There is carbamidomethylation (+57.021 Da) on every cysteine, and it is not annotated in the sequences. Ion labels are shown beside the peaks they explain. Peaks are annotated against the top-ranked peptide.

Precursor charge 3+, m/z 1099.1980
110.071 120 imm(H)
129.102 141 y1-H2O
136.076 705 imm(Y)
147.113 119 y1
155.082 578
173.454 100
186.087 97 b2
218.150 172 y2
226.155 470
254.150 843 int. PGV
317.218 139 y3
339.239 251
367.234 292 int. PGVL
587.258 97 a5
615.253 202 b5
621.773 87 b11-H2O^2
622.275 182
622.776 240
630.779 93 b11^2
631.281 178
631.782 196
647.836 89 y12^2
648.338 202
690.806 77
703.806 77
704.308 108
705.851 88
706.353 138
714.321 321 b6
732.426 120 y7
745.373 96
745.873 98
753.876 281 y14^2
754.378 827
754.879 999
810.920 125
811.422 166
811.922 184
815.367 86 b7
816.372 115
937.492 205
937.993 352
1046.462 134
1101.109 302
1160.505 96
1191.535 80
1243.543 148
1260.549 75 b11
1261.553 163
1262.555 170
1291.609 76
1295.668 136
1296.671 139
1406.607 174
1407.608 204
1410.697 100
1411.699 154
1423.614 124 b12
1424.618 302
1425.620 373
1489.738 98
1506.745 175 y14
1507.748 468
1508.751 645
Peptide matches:
1) ANYEHVTTENTYPGVLPN(+0.98)GYLNDKATDVAK 70%
2) ANYEHVTTENTYPGVLPNGYLN(+0.98)DKATDVAK 15%
Taxon: Sulfurospirillum multivorans | Neutral mass: 3294.572 Da

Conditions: Species listed for the study: Sulfurospirillum multivorans and Sulfurospirillum cavolei NBRC 109482. Recorded for this sample: material: cells; extract: crude extract, short SDS gel cleanup. Protease: trypsin. Measured on Orbitrap Fusion (HCD).